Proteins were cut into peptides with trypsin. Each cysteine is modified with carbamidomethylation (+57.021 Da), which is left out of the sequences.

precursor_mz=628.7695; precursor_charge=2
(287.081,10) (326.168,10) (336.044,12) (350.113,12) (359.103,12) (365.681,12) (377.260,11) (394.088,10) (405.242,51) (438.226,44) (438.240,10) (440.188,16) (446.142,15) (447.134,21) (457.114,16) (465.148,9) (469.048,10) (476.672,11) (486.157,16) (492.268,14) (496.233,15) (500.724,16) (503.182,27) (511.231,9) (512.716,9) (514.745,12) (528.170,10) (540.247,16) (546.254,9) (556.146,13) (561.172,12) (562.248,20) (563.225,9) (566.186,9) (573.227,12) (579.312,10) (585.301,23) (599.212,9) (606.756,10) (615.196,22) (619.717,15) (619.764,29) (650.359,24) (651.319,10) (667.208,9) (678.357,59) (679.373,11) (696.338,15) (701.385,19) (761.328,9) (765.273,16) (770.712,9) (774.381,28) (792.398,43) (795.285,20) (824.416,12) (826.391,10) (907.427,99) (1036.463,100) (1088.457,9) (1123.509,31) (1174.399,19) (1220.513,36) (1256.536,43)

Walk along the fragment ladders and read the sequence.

With a charge of 2+, the precursor at m/z 628.7695 amounts to 1255.524 Da as a neutral molecule.

The y series goes from the C-terminus, and its starting value is water plus a proton (19.018):
y? 350.113: +331.095 = unidentified residues
y? 465.148: +115.035 = D
y? 765.273: +300.125 = possibly H + Y, or N + W
Difference between MH+ and the last y ion: 491.26 = unidentified residues

The b ions, taken from the N-terminus, build up from a proton (1.007):
b? 405.242: +404.235 = unidentified residues
b? 678.357: +273.115 = possibly C(+57.02) + L/I, or S + W
b? 792.398: +114.041 = N
b? 907.427: +115.029 = D
b? 1036.463: +129.036 = E
b? 1123.509: +87.046 = S
Going from the last b ion to the whole peptide (MH+ minus water): 115.01 = D

From b 405.242, y 765.273 and the neutral mass: 87.02 = S
From b 678.357, y 765.273 and the neutral mass: 186.09 = W

Reading, N- to C-terminus: [gap 404.235]SWNDESD (unresolved stretches are given as masses).

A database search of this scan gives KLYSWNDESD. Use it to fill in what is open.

The gap of 404.235 is KLY, calculated 404.242.
The peptide's calculated mass is 1255.536 Da.

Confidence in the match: high
Ion assignments: y3+ 350.113, a3+ 377.260, b3+ 405.242, y4-H2O+ 447.134, y4+ 465.148, SWND internal 503.182, y5-H2O+ 561.172, b9++ 562.248, precursor-H2O++ 619.764, a5+ 650.359, b5+ 678.357, y6+ 765.273, b6-H2O+ 774.381, b6+ 792.398, b7+ 907.427, b8+ 1036.463, b9+ 1123.509, precursor+ 1256.536